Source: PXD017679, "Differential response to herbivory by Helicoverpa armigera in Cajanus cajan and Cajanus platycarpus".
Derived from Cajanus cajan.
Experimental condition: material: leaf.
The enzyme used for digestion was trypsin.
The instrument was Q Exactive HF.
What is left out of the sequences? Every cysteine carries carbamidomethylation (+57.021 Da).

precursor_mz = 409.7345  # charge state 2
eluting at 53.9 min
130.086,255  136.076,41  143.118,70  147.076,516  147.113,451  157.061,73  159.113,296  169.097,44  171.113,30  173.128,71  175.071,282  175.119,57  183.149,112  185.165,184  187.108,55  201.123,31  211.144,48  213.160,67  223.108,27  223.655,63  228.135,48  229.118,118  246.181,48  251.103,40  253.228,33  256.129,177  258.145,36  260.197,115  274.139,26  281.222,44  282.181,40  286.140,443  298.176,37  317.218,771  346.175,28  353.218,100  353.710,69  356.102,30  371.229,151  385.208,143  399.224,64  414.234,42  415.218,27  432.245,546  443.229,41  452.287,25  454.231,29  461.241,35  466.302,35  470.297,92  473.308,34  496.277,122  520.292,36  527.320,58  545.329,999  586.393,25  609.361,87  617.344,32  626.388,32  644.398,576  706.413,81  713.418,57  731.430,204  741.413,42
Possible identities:
1. SSVAVDLK (confidence 0.98)
Mods: none
Calculated monoisotopic mass: 817.4545 Da
Mass error: -0.1 ppm
Backbone bonds with an ion: 5 of 7
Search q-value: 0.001
Species: Cajanus cajan
Observed mass: 817.454 Da
Marked peaks:
130.086,255 [y1-NH3]  136.076,41 [?]  143.118,70 [internal VA-CO]  147.076,516 [a2]  147.113,451 [y1]  157.061,73 [b2-H2O]  159.113,296 [internal SV-CO]  169.097,44 [internal SV-H2O]  171.113,30 [internal VA]  173.128,71 [?]  175.071,282 [b2]  175.119,57 [?]  183.149,112 [?]  185.165,184 [?]  187.108,55 [internal SV]  201.123,31 [internal DL-CO]  211.144,48 [?]  213.160,67 [?]  223.108,27 [?]  223.655,63 [?]  228.135,48 [?]  229.118,118 [internal DL]  246.181,48 [?]  251.103,40 [?]  253.228,33 [?]  256.129,177 [b3-H2O]  258.145,36 [internal SVA]  260.197,115 [y2]  274.139,26 [b3]  281.222,44 [?]  282.181,40 [?]  286.140,443 [internal AVD]  298.176,37 [?]  317.218,771 [?]  346.175,28 [?]  353.218,100 [?]  353.710,69 [?]  356.102,30 [?]  371.229,151 [?]  385.208,143 [internal VAVD]  399.224,64 [internal AVDL]  414.234,42 [?]  415.218,27 [?]  432.245,546 [?]  443.229,41 [?]  452.287,25 [?]  454.231,29 [?]  461.241,35 [?]  466.302,35 [?]  470.297,92 [?]  473.308,34 [?]  496.277,122 [?]  520.292,36 [?]  527.320,58 [y5-H2O]  545.329,999 [y5]  586.393,25 [?]  609.361,87 [?]  617.344,32 [?]  626.388,32 [y6-H2O]  644.398,576 [y6]  706.413,81 [?]  713.418,57 [y7-H2O]  731.430,204 [y7]  741.413,42 [?]